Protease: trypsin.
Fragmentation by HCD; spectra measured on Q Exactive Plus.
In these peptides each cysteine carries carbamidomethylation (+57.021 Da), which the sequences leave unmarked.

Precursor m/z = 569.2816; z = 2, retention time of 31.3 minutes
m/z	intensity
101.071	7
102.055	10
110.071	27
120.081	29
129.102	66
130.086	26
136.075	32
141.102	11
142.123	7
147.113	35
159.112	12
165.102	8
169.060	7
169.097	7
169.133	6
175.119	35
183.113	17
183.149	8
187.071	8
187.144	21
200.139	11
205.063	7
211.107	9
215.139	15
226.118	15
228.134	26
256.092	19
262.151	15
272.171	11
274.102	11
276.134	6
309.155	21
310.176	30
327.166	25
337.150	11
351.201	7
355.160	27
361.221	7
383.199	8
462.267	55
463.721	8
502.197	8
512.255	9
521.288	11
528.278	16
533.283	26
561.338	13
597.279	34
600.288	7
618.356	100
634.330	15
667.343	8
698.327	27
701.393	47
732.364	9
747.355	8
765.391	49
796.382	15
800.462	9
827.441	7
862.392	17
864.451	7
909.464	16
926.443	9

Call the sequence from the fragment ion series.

The precursor's neutral mass is 1136.549 Da, given m/z 569.2816 and charge 2+.

The y series goes from the C-terminus, and its starting value is water plus a proton (19.018):
y1 175.119: +156.101 = R
y2 262.151: +87.032 = S
y3 361.221: +99.070 = V
y4 462.267: +101.046 = T
y5 561.338: +99.071 = V
y6 618.356: +57.018 = G
y7 765.391: +147.035 = M(+15.99)
y8 864.451: +99.060 = V
Step from the last y ion to MH+: 273.10 = maybe C(+57.02) + L/I, or S + W; order not shown

The b ions, taken from the N-terminus, build up from a proton (1.007):
b ion 187.071: +186.064 = maybe W, or A + D, or E + G; order not shown
b ion 274.102: +87.031 = S

These steps get as far as [186.064]SVM[Oxidation]GVTVSR, leaving the gaps open.

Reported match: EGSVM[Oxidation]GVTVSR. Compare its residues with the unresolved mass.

186.064: EG, 186.064 by calculation
Calculated mass 1136.550 Da; observed 1136.549 Da.

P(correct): 0.99
Marked peaks:
m/z 175.119: y(1)
m/z 262.151: y(2)
m/z 361.221: y(3)
m/z 462.267: y(4)
m/z 561.338: y(5)
m/z 618.356: y(6)
m/z 765.391: y(7)
m/z 383.199: y(7)++
m/z 864.451: y(8)
m/z 187.071: b(2)
m/z 274.102: b(3)
m/z 701.393: y(7)-CH4SO
m/z 351.201: y(7)-CH4SO++
m/z 800.462: y(8)-CH4SO
m/z 169.060: b(2)-H2O
m/z 256.092: b(3)-H2O
m/z 355.160: b(4)-H2O
m/z 502.197: b(5)-H2O
m/z 102.055: a(1)